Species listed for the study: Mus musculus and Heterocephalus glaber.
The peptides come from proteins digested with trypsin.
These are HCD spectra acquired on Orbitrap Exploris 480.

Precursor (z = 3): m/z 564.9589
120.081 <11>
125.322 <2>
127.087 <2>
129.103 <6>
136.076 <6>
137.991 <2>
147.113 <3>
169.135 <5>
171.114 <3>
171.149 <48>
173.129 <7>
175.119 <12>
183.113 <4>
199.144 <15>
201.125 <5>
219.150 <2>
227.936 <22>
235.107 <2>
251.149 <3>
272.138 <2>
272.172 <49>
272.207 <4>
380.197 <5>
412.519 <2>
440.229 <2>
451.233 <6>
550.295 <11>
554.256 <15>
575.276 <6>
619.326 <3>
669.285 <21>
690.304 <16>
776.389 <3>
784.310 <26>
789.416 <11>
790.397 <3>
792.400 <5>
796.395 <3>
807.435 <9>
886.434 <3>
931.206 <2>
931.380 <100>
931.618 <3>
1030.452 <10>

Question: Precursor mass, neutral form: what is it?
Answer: 1691.855 Da. Working: subtract the proton mass 1.00728 from the m/z, then multiply by 3.

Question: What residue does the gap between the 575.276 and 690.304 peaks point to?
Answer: The spacing comes out at 115.028. That corresponds to aspartate (D), residue mass 115.027.

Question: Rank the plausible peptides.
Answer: LHEAVLSGPVDSTDPR
Match probability: 0.99

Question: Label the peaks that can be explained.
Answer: 175.119 -> y1; 272.172 -> y2; 575.276 -> y5; 690.304 -> y6; 886.434 -> y8; 790.397 -> y15++; 251.149 -> b2; 380.197 -> b3; 451.233 -> b4; 550.295 -> b5; 807.435 -> b8; 789.416 -> b8-H2O
Further peaks fit a co-eluting peptide: VVFDDTYDR, 2+, precursor 565.26. Ions: 199.144 -> b2; 554.256 -> y4; 669.285 -> y5; 784.310 -> y6; 931.380 -> y7; 1030.452 -> y8